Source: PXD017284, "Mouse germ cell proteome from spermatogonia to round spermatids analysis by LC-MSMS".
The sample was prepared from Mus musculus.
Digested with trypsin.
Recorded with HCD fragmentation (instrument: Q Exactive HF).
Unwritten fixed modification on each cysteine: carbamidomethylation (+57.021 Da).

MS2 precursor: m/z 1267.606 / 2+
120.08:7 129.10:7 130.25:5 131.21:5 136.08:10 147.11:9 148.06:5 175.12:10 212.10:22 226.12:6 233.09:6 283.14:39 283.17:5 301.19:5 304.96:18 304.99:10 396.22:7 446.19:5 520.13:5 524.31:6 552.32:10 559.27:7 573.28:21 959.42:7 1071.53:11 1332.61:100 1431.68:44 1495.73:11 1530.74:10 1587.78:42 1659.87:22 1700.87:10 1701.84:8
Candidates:
* YSVSDPNALGVVPYLSEQNYYR | 0.90
Molecular formula: C115H168N28O37
Share of listed intensity explained: 64%
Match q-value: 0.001
Observed mass: 2533.197 Da
Stretches of unproven order: Y1-A8, P13-L15, S16-Y21
What each peak is: {"1332.61": "y10", "1431.68": "y11", "1587.78": "y13", "283.14": "internal PNA", "212.10": "internal PN", "1530.74": "y12", "175.12": "y1", "1700.87": "y14", "552.32": "internal PNALGV", "136.08": "immonium Y", "959.42": "y7", "396.22": "internal PNAL", "233.09": "b2-H2O"}